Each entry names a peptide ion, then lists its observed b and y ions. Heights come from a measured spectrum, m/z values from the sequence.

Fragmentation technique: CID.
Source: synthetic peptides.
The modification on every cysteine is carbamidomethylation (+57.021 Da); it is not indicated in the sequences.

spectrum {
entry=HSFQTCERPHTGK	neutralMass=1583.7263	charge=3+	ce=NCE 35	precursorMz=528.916
1085.52 | 3 <y9+>
1046.45 | 2 <b8+>
890.35 | 7 <b7+>
761.30 | 4 <b6+>
724.34 | 100 <y12++>
719.82 | 42 <b12++>
691.31 | 20 <b11++>
680.82 | 65 <y11++>
640.78 | 48 <b10++>
607.29 | 8 <y10++>
601.27 | 7 <b5+>
543.26 | 8 <y9++>
539.29 | 12 <y5+>
523.73 | 53 <b8++>
500.23 | 12 <b4+>
381.16 | 20 <b6++>
372.17 | 8 <b3+>
348.20 | 5 <y6++>
305.18 | 9 <y3+>
301.14 | 13 <b5++>
225.10 | 25 <b2+>
204.13 | 9 <y2+>
153.09 | 3 <y3++>
}

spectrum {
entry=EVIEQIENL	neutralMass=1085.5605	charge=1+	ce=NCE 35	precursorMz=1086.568
957.53 | 4 <y8+>
955.47 | 79 <b8+>
858.46 | 16 <y7+>
841.43 | 85 <b7+>
745.37 | 17 <y6+>
712.39 | 100 <b6+>
616.33 | 14 <y5+>
599.30 | 35 <b5+>
488.27 | 6 <y4+>
471.24 | 7 <b4+>
375.19 | 1 <y3+>
342.20 | 3 <b3+>
}

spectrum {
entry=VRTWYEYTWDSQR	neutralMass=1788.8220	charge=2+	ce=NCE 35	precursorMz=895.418
1615.72 | 6 <b12+>
1534.66 | 14 <y11+>
1487.66 | 2 <b11+>
1433.61 | 10 <y10+>
1400.63 | 100 <b10+>
1285.60 | 9 <b9+>
1247.53 | 11 <y9+>
1099.52 | 9 <b8+>
1084.47 | 13 <y8+>
998.47 | 10 <b7+>
955.43 | 33 <y7+>
845.88 | 8 <y12++>
835.41 | 31 <b6+>
808.36 | 6 <b12++>
792.36 | 14 <y6+>
767.83 | 6 <y11++>
744.33 | 2 <b11++>
717.31 | 3 <y10++>
706.37 | 6 <b5+>
691.32 | 11 <y5+>
550.26 | 1 <b8++>
505.24 | 5 <y4+>
478.22 | 1 <y7++>
418.21 | 1 <b6++>
396.69 | 1 <y6++>
390.21 | 58 <y3+>
357.22 | 5 <b3+>
303.18 | 2 <y2+>
256.18 | 1 <b2+>
}

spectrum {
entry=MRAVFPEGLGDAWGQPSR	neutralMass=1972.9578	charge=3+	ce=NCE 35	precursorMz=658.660
1712.82 | 1 <b16+>
1487.71 | 1 <b14+>
1272.60 | 1 <y12+>
1244.61 | 3 <b12+>
1173.57 | 1 <b11+>
1086.53 | 1 <y10+>
1058.55 | 2 <b10+>
1001.52 | 4 <b9+>
973.45 | 13 <y9+>
921.97 | 4 <y17++>
916.43 | 5 <y8+>
900.43 | 6 <b17++>
888.44 | 5 <b8+>
856.91 | 5 <b16++>
843.92 | 5 <y16++>
831.42 | 4 <b7+>
808.40 | 100 <y15++>
808.39 | 100 <b15++>
801.40 | 9 <y7+>
758.86 | 5 <y14++>
744.36 | 26 <b14++>
730.36 | 24 <y6+>
715.85 | 68 <b13++>
702.38 | 5 <b6+>
685.33 | 12 <y13++>
636.80 | 15 <y12++>
622.81 | 33 <b12++>
605.32 | 11 <b5+>
587.29 | 11 <b11++>
572.28 | 8 <y11++>
544.28 | 45 <y5+>
543.77 | 4 <y10++>
529.78 | 8 <b10++>
501.27 | 11 <b9++>
487.26 | 18 <y4+>
487.23 | 18 <y9++>
458.25 | 5 <b4+>
444.72 | 2 <b8++>
416.21 | 3 <b7++>
401.20 | 2 <y7++>
365.69 | 3 <y6++>
359.20 | 36 <y3+>
359.19 | 36 <b3+>
303.17 | 1 <b5++>
288.15 | 2 <b2+>
262.15 | 2 <y2+>
244.13 | 1 <y4++>
}

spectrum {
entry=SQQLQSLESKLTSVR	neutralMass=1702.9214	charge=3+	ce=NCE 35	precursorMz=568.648
1247.70 | 1 <y11+>
1129.58 | 1 <b10+>
1119.64 | 1 <y10+>
1032.60 | 1 <y9+>
1001.49 | 1 <b9+>
919.52 | 1 <y8+>
914.46 | 1 <b8+>
790.48 | 1 <y7+>
785.42 | 1 <b7+>
765.41 | 1 <b14++>
744.92 | 100 <y13++>
703.45 | 1 <y6+>
680.89 | 19 <y12++>
672.36 | 2 <b12++>
672.33 | 2 <b6+>
624.35 | 16 <y11++>
621.84 | 1 <b11++>
585.30 | 1 <b5+>
575.35 | 3 <y5+>
560.32 | 7 <y10++>
516.81 | 2 <y9++>
462.27 | 4 <y4+>
460.26 | 3 <y8++>
457.24 | 3 <b4+>
395.74 | 4 <y7++>
361.22 | 2 <y3+>
352.23 | 1 <y6++>
344.16 | 3 <b3+>
288.18 | 1 <y5++>
274.19 | 1 <y2+>
231.64 | 1 <y4++>
216.10 | 8 <b2+>
181.11 | 1 <y3++>
175.12 | 1 <y1+>
}

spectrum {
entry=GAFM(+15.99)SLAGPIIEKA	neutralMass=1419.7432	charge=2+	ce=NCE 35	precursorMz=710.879
1363.73 | 1 <y13+>
1331.70 | 1 <b13+>
1292.69 | 1 <y12+>
1203.61 | 44 <b12+>
1145.62 | 4 <y11+>
1074.57 | 50 <b11+>
998.59 | 33 <y10+>
961.48 | 38 <b10+>
911.56 | 16 <y9+>
848.40 | 2 <b9+>
798.47 | 85 <y8+>
751.34 | 16 <b8+>
727.43 | 100 <y7+>
694.32 | 66 <b7+>
682.37 | 26 <y13++>
670.41 | 35 <y6+>
666.36 | 64 <b13++>
646.85 | 40 <y12++>
623.29 | 41 <b6+>
573.36 | 16 <y5+>
573.32 | 16 <y11++>
510.20 | 10 <b5+>
460.28 | 35 <y4+>
456.28 | 3 <y9++>
423.17 | 12 <b4+>
364.22 | 1 <y7++>
347.19 | 20 <y3+>
276.13 | 4 <b3+>
218.15 | 8 <y2+>
}

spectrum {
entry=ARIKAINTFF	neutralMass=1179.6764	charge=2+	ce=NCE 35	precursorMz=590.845
1015.60 | 7 <b9+>
953.55 | 7 <y8+>
868.54 | 34 <b8+>
840.46 | 9 <y7+>
767.49 | 73 <b7+>
712.37 | 2 <y6+>
653.45 | 100 <b6+>
641.33 | 6 <y5+>
555.33 | 2 <y9++>
540.36 | 34 <b5+>
528.25 | 8 <y4+>
508.31 | 95 <b9++>
477.28 | 72 <y8++>
469.32 | 74 <b4+>
434.77 | 16 <b8++>
420.73 | 21 <y7++>
414.20 | 6 <y3+>
384.25 | 18 <b7++>
341.23 | 13 <b3+>
327.23 | 5 <b6++>
313.15 | 46 <y2+>
228.15 | 18 <b2+>
166.09 | 1 <y1+>
}

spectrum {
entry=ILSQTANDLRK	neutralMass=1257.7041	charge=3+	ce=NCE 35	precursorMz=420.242
956.50 | 1 <b9+>
945.51 | 1 <y8+>
843.42 | 1 <b8+>
817.45 | 1 <y7+>
728.39 | 1 <b7+>
716.40 | 1 <y6+>
645.37 | 1 <y5+>
614.35 | 1 <b6+>
573.32 | 11 <y10++>
556.81 | 1 <b10++>
543.31 | 1 <b5+>
531.32 | 1 <y4+>
516.78 | 100 <y9++>
473.26 | 1 <y8++>
442.27 | 1 <b4+>
416.30 | 1 <y3+>
409.23 | 1 <y7++>
358.71 | 1 <y6++>
323.19 | 1 <y5++>
314.21 | 1 <b3+>
303.21 | 1 <y2+>
266.17 | 1 <y4++>
227.18 | 9 <b2+>
208.65 | 1 <y3++>
147.11 | 1 <y1+>
}

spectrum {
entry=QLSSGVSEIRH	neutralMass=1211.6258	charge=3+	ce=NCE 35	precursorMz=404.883
901.46 | 1 <b9+>
884.46 | 1 <y8+>
797.43 | 1 <y7+>
788.38 | 1 <b8+>
740.40 | 1 <y6+>
659.34 | 1 <b7+>
641.34 | 9 <y5+>
572.30 | 1 <b6+>
554.30 | 15 <y4+>
542.79 | 1 <y10++>
529.29 | 3 <b10++>
486.25 | 45 <y9++>
473.24 | 1 <b5+>
442.73 | 10 <y8++>
425.26 | 7 <y3+>
416.21 | 1 <b4+>
399.22 | 100 <y7++>
370.71 | 3 <y6++>
329.18 | 1 <b3+>
321.17 | 28 <y5++>
312.18 | 8 <y2+>
277.66 | 3 <y4++>
242.15 | 1 <b2+>
213.13 | 3 <y3++>
156.08 | 7 <y1+>
}